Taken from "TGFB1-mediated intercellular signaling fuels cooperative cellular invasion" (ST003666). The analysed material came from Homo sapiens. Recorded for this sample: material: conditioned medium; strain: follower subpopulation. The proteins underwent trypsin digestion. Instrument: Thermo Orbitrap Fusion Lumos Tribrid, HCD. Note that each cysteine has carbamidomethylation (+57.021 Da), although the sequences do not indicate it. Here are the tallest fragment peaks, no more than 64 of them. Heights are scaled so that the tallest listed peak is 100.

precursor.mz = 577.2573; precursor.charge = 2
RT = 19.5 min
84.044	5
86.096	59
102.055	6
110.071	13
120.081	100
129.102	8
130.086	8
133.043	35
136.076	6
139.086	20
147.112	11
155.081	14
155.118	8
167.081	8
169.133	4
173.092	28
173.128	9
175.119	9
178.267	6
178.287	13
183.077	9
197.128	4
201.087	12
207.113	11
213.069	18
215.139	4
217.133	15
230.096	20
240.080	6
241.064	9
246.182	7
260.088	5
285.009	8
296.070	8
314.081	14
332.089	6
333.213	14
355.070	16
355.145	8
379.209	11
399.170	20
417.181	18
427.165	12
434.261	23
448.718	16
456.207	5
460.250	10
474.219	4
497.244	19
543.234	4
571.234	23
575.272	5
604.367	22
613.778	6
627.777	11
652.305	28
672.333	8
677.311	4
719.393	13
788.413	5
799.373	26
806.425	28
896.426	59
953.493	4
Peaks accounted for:
175.12  y1
379.21  y3
652.31  y6
799.37  y7
896.43  y8
448.72  y8^2
497.24  y9^2
355.15  b3
240.08  b2-H2O
133.04  a1
230.10  a2
84.04  immonium E-H2O
102.06  immonium E
120.08  immonium F
Sequences that fit:
- CPPFGSEGFR	0.99
Modifications: only the fixed ones
Calculated mass: 1152.5022 Da
Share of listed intensity explained: 37%
Backbone bonds with an ion: 6 of 9
Taxon: Homo sapiens
Cleavage: one end was not made by the enzyme